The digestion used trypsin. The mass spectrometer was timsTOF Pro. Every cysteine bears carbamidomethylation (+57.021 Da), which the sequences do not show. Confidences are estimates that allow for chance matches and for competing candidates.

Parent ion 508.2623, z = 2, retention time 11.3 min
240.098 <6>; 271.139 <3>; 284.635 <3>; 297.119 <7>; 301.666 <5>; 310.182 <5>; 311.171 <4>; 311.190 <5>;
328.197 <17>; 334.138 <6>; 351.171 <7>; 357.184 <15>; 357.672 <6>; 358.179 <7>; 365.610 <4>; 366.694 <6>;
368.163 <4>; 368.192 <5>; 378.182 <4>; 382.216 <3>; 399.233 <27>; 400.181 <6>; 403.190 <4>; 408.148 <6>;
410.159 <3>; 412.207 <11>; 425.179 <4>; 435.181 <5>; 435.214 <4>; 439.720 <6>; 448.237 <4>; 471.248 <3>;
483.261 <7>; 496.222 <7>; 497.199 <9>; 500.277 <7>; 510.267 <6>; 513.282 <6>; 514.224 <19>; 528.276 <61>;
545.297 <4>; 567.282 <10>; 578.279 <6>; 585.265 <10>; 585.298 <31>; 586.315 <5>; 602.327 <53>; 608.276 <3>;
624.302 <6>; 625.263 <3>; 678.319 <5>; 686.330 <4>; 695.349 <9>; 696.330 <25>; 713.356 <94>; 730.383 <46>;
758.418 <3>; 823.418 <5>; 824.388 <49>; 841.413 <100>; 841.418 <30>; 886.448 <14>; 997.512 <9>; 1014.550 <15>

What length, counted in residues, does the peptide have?
A total of 10 residues.

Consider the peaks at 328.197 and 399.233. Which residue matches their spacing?
Here the gap is 71.036, a match for alanine (A) with its residue mass of 71.037.

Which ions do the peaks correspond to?
* 328.197 = b3
* 399.233 = b4
* 528.276 = b5
* 585.298 = b6
* 713.356 = b7
* 357.184 = b7++
* 841.418 = b8
* 311.171 = b3-NH3
* 510.267 = b5-H2O
* 567.282 = b6-H2O
* 695.349 = b7-H2O
* 696.330 = b7-NH3
* 824.388 = b8-NH3
* 412.207 = b8-H2O++
* 271.139 = int AQA
* 400.181 = int AQAE

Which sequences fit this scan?
* KAQAEGQQVG [99%]